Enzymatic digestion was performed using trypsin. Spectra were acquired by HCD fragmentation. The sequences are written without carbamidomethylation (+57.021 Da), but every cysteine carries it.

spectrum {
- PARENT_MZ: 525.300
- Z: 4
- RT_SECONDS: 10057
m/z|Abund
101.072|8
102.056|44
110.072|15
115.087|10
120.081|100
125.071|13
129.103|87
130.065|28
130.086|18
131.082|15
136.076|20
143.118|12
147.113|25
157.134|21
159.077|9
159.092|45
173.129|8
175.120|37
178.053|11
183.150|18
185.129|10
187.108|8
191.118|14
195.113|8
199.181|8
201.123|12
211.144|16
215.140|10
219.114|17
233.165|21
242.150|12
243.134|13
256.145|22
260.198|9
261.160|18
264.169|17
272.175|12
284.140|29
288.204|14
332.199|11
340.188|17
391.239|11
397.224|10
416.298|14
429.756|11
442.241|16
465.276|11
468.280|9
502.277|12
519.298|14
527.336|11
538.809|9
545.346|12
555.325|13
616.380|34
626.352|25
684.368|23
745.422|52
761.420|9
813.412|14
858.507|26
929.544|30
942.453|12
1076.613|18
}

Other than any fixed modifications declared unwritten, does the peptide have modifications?
No, none to report.

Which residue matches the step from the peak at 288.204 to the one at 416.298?
gap=128.094; residue=lysine (K); residue mass=128.095

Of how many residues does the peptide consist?
Residue count: 18.

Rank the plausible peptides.
1) SAKPLEPWLFAIEAEKLR	confident, 99%

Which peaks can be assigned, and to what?
* 102.056 = immonium E
* 120.081 = immonium F
* 131.082 = a2+
* 159.077 = b2+
* 159.092 = immonium W
* 175.120 = y1+
* 264.169 = y4-H2O++
* 288.204 = y2+
* 332.199 = internal-LFA
* 340.188 = internal-PLE
* 397.224 = internal-PWL
* 416.298 = y3+
* 429.756 = y7++
* 465.276 = y8++
* 468.280 = internal-KPLE
* 527.336 = y4-H2O+
* 538.809 = y9++
* 545.346 = y4+
* 616.380 = y5+
* 626.352 = b6+
* 745.422 = y6+
* 858.507 = y7+
* 929.544 = y8+
* 1076.613 = y9+

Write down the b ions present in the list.
b2 and b6.

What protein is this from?
Nuclear exosome regulator NRDE2 (NRDE2, Q9H7Z3), residues 1027 to 1044.

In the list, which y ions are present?
y1, y2, y3, y4, y5, y6, y7, y8 and y9.